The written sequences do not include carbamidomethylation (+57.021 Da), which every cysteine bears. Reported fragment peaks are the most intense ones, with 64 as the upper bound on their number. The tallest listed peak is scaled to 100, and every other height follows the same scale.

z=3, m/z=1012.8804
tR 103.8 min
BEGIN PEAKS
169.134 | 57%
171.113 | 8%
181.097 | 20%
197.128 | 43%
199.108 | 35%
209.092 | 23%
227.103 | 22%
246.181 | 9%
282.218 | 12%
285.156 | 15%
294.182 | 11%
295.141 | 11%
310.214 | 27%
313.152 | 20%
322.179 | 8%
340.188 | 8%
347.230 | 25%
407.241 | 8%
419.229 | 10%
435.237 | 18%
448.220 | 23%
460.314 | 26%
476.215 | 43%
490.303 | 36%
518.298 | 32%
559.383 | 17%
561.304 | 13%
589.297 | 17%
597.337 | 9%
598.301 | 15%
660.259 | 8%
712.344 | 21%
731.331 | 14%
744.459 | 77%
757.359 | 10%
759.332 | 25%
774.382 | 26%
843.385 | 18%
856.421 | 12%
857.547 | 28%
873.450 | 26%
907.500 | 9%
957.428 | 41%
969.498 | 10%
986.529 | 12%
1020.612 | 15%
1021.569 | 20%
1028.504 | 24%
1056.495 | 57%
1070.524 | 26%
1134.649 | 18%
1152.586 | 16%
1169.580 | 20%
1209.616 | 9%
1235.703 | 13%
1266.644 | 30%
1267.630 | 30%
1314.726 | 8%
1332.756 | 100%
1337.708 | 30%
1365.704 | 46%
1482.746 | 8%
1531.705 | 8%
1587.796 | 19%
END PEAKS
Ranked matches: {"EPIPVLPTVHYNMGGVPTNYIGQVITVK": "90%"}
Modified residues: none | Molecular formula: C140H222N34O39S | Calculated monoisotopic mass: 3035.6154 Da | Error: +1.3 ppm | Share of listed intensity explained: 48% | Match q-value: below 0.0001 | Protein: succinate dehydrogenase (g.20517, A0A1B6EZ12)
Matched peaks: 1332.756 = y12 | 744.459 = y7 | 476.215 = int PTNY | 199.108 = a2 | 518.298 = b5-H2O | 857.547 = y8 | 310.214 = int IPV | 460.314 = y4 | 347.230 = y3 | 448.220 = int NYIG | 209.092 = b2-H2O | 227.103 = b2 | 712.344 = int PTVHYN | 313.152 = int PTN | 1587.796 = b15-H2O | 1134.649 = y10 | 435.237 = int PTVH | 589.297 = int PTNYI | 559.383 = y5 | 598.301 = int PTVHY | 1020.612 = y9 | 285.156 = int GQV | 1235.703 = y11 | 295.141 = int PTN-H2O | 419.229 = b4-H2O | 246.181 = y2 | 340.188 = b3 | 322.179 = b3-H2O

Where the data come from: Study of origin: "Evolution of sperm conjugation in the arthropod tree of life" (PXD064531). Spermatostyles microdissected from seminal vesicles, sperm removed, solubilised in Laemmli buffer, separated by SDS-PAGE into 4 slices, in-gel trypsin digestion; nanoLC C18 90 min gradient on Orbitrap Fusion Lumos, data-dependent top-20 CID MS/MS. Recorded for this sample: organism: Cuerna striata; material: spermatostyles (pooled from several males); extract: SDS-PAGE gel slice, in-gel tryptic digest; fraction: gel slice 3. The protein sample was treated with trypsin for digestion. MS instrument: Orbitrap Fusion Lumos.